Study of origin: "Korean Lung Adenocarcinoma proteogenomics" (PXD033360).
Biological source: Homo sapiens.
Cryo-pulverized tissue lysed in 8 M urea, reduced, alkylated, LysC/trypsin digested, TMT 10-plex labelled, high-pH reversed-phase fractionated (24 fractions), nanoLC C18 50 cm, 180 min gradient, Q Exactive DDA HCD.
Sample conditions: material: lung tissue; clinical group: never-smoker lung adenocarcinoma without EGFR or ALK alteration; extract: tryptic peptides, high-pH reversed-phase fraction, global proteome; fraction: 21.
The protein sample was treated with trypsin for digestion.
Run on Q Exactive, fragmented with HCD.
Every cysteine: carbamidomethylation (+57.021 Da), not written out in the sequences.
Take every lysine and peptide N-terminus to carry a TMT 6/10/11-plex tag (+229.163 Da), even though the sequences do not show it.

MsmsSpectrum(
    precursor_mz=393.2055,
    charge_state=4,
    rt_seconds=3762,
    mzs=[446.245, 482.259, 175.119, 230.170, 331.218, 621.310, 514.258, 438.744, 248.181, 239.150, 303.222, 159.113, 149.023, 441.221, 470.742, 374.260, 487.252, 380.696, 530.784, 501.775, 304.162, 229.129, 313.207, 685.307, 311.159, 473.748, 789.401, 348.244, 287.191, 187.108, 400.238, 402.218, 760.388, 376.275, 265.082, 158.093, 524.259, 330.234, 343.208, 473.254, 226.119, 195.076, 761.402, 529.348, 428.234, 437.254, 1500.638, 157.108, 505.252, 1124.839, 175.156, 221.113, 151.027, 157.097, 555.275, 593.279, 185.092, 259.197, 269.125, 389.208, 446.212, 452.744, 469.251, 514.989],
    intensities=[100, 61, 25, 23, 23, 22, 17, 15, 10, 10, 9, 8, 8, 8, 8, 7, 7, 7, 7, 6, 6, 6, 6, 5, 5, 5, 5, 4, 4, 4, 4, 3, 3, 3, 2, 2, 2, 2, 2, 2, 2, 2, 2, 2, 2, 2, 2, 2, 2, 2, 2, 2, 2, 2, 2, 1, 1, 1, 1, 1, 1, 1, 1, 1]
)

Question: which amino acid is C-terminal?
R (arginine).

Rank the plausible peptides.
TDPSVRPM[+15.9949]HER, 99%

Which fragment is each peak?
b2 446.245
y8-CH4SO(2+) 482.259
y1 175.119
whole tag 230.170
b1 331.218
y5-CH4SO 621.310
y8(2+) 514.258
y7-CH4SO(2+) 438.744
a1 303.222
internal-SV-CO 159.113
y3 441.221
y7(2+) 470.742
y2 304.162
y5 685.307
internal-SV 187.108
y1-NH3 158.093
y4-CH4SO 524.259
internal-SVR 343.208
b2-H2O 428.234
y1-H2O 157.108
y8-H2O(2+) 505.252
y3(2+) 221.113
internal-PS-CO 157.097
internal-PS 185.092

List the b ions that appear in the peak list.
b1 and b2.